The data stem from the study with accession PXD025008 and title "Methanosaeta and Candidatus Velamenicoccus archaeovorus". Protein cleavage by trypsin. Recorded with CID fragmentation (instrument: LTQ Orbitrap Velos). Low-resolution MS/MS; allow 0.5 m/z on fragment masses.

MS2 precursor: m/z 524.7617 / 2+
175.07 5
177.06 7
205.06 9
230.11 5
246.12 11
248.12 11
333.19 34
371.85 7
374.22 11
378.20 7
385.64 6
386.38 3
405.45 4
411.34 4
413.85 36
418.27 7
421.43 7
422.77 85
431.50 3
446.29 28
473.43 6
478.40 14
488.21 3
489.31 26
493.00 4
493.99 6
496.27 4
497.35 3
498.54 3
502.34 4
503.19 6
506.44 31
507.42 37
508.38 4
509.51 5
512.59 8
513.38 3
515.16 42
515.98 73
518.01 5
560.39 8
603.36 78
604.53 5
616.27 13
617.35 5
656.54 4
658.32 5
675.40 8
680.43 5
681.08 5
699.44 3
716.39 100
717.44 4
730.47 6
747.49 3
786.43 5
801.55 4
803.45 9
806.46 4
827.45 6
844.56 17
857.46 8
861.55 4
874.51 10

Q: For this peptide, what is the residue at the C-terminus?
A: Arginine, R.

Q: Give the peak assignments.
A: [(246.12, "y2"), (374.22, "y3"), (489.31, "y4"), (603.36, "y5"), (716.39, "y6"), (844.56, "y7"), (422.77, "y7++"), (496.27, "y8++"), (205.06, "b2"), (333.19, "b3"), (446.29, "b4"), (560.39, "b5"), (675.40, "b6"), (803.45, "b7"), (874.51, "b8"), (699.44, "y6-NH3"), (827.45, "y7-NH3"), (658.32, "b6-NH3"), (786.43, "b7-NH3"), (857.46, "b8-NH3"), (418.27, "a4"), (515.98, "precursor-H2O++"), (604.53, "y5 13C"), (717.44, "y6 13C")]

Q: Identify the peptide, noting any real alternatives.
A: GFQINDQAR 0.99